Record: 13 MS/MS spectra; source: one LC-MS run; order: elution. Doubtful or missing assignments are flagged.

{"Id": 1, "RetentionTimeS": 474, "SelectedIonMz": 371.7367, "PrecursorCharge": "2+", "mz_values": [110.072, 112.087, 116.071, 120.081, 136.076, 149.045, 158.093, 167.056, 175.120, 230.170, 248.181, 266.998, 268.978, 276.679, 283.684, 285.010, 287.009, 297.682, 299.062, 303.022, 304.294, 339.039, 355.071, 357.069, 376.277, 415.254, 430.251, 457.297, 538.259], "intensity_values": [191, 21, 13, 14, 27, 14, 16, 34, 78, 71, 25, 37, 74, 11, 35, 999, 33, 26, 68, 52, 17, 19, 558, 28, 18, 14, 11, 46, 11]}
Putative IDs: no confident match

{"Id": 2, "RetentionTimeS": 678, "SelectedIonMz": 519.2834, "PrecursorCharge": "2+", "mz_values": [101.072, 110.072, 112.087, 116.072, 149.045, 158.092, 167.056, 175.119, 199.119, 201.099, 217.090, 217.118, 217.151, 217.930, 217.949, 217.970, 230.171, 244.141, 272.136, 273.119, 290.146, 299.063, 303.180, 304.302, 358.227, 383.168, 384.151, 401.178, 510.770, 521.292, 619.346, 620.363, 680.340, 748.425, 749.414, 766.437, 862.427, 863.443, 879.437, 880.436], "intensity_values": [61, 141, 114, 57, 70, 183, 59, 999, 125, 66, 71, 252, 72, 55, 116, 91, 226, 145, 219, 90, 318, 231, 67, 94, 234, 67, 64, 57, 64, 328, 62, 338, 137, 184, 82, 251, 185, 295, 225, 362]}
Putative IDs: unassigned

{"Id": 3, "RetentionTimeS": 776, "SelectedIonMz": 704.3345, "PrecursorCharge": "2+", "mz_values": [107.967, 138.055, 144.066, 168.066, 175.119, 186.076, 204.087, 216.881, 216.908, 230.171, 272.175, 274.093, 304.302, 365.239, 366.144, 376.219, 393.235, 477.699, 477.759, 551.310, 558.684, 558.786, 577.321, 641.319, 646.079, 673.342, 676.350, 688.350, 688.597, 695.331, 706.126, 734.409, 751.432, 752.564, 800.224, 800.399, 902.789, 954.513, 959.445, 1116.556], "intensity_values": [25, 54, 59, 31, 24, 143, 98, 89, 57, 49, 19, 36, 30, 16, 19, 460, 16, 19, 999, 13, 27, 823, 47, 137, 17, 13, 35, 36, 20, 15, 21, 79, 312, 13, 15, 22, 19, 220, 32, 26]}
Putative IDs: no confident match

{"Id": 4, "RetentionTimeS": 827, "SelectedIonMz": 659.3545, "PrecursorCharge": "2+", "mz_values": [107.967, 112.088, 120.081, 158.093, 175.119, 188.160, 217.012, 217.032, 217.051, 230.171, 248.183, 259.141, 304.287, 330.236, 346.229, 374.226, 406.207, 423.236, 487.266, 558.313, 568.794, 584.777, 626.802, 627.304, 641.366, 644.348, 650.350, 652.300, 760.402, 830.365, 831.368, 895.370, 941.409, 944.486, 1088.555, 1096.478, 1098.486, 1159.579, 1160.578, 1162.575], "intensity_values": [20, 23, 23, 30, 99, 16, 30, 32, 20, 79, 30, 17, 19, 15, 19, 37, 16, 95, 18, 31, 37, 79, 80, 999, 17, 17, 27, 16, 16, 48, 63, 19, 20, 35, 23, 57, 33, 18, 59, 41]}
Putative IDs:
1. [+229.1629]-GSPSPASVSSGR (favoured, 65%)
2. another sequence or form (outside chance, 35%)
Fragment annotation: R-NH3 immonium = 112.088, y1-NH3 = 158.093, y1 = 175.119, tag ion = 230.171, a2 = 346.229, b2 = 374.226, y4 = 406.207, y5-H2O = 487.266, b4 = 558.313, precursor-H2O(2+) = 650.350, y8 = 760.402, y10 = 944.486

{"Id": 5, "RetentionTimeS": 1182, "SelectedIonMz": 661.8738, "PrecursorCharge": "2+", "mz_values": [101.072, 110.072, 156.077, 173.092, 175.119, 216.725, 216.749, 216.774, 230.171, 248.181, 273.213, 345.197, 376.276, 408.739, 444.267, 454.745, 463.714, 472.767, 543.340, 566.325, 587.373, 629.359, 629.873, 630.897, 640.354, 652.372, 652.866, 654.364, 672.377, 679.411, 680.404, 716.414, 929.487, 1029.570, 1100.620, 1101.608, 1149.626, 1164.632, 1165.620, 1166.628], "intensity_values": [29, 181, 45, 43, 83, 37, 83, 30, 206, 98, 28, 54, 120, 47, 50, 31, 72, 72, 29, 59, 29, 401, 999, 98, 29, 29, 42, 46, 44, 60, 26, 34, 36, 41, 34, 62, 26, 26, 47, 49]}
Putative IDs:
1. [+229.1629]-DVVEQM[+15.9949]K[+229.1629] (probable, 85%)
2. another sequence or form (outside chance, 15%)
PTMs: a TMT 6/10/11-plex tag on the N-terminus, oxidation on M6 and a TMT 6/10/11-plex tag on K7 | Precursor error: +1.0 ppm | Protein match: Kinectin 1 (Ktn1, A0A8I6A4W2) | Species: Rattus norvegicus | Stretches of unproven order: V3-E4, Q5-M6
Fragment annotation: Q immonium = 101.072, tag ion = 230.171, b1 = 345.197, y1 = 376.276, b2 = 444.267, y3-CH4SO = 587.373, precursor-CH4SO(2+) = 629.873, precursor-H2O(2+) = 652.866, b4-H2O = 654.364, b4 = 672.377, y4-CH4SO = 716.414

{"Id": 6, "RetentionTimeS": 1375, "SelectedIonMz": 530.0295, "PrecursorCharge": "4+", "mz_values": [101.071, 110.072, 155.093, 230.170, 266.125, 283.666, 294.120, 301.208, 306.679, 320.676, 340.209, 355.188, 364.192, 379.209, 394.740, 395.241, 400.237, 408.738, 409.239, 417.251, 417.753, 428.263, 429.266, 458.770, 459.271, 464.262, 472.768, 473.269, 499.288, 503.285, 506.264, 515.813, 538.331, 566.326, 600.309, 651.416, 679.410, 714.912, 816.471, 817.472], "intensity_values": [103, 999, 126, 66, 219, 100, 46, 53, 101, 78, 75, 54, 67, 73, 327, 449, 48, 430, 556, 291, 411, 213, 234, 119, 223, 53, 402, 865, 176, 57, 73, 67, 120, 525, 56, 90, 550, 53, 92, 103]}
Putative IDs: not identified

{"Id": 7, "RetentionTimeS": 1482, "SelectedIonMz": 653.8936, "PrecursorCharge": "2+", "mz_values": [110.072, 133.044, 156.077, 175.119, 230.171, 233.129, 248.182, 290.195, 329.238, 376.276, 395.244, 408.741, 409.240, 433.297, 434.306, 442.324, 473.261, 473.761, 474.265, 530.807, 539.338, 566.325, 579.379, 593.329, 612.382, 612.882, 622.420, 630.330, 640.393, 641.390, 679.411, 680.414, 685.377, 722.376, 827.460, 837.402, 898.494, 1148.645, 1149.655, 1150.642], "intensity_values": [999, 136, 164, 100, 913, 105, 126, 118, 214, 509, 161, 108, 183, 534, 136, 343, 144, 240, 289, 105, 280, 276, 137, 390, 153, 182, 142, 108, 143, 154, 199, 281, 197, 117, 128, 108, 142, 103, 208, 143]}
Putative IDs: no peptide assigned

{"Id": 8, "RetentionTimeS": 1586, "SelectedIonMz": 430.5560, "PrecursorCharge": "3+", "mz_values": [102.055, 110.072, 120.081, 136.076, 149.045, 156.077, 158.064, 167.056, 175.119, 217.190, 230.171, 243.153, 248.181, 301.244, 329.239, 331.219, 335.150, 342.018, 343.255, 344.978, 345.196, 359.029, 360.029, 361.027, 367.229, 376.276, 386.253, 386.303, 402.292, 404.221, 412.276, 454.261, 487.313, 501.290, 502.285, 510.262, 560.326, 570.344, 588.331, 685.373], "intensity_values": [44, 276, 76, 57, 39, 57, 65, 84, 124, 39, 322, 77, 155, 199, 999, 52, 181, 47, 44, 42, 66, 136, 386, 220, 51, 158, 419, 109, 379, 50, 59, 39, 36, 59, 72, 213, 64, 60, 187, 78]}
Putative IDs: no confident match

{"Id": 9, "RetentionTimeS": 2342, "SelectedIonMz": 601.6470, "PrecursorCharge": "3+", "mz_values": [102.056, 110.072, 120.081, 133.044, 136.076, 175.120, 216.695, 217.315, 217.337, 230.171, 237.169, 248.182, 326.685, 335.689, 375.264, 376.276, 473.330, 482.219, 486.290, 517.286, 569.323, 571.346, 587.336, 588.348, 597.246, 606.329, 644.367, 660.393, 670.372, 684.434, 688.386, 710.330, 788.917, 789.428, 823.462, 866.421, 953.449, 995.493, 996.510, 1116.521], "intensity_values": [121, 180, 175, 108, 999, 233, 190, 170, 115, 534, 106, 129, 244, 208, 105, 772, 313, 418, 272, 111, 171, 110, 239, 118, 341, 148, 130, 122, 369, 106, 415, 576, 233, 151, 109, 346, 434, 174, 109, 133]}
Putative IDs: no reliable match
Some peaks fit a peptide that may have been co-isolated: [+229.1629]-AGQTTYSGVIDC[+57.0215]FR, 3+, precursor 601.97. Ions: y1 = 175.120, y3 = 482.219, b3 = 486.290, b4 = 587.336, y4 = 597.246, b5 = 688.386, y5 = 710.330, y7 = 866.421, y8 = 953.449, b8 = 995.493, y9 = 1116.521

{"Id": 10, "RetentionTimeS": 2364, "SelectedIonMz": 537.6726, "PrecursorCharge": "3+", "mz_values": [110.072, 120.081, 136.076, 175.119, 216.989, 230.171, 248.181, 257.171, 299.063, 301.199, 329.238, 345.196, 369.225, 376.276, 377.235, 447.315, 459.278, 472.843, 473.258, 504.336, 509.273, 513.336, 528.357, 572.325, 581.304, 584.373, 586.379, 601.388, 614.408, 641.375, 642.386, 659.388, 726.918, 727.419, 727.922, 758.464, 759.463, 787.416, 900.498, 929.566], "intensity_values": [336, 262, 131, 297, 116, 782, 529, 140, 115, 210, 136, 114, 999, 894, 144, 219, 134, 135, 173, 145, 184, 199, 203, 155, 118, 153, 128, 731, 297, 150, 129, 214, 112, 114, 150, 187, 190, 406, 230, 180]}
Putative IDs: unassigned

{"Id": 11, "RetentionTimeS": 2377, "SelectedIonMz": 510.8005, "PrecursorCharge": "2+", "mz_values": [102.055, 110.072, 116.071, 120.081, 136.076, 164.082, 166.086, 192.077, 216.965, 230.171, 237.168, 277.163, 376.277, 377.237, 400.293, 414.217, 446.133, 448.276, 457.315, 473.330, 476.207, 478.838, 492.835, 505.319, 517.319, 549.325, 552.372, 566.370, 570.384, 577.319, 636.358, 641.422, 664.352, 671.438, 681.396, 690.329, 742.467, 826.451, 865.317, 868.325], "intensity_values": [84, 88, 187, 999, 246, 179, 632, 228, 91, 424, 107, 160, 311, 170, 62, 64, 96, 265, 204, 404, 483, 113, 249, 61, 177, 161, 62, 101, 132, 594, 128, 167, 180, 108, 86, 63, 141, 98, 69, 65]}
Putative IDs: none found

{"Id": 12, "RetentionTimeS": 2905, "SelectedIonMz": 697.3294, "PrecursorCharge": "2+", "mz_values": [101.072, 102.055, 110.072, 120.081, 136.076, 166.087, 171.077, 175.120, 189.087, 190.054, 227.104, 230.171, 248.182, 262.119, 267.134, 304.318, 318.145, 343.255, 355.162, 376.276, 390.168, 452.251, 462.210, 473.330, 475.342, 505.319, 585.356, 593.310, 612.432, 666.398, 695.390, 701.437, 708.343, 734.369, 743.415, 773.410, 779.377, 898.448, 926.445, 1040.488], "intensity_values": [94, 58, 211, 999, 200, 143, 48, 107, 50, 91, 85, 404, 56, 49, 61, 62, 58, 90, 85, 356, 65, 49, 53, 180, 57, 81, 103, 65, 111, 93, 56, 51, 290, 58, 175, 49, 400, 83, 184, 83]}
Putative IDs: no peptide assigned

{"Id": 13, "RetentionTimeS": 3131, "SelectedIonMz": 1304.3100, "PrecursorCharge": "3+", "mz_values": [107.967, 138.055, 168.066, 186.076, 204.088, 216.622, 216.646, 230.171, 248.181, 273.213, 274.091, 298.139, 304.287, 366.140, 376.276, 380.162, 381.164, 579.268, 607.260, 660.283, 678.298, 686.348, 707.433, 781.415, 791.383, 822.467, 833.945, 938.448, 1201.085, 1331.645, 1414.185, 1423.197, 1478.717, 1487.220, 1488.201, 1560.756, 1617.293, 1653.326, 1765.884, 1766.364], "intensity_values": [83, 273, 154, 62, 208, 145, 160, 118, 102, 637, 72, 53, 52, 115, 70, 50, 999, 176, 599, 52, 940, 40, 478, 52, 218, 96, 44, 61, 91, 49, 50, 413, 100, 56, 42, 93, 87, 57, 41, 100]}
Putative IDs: none found

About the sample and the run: The sample was prepared from Rattus norvegicus. Sample conditions: material: adenohypophysis; multiplexed conditions: negative control and GnRH (gonadorelin) treated. Proteins were cut into peptides with trypsin. Instrument: Q Exactive HF (fragmentation by HCD).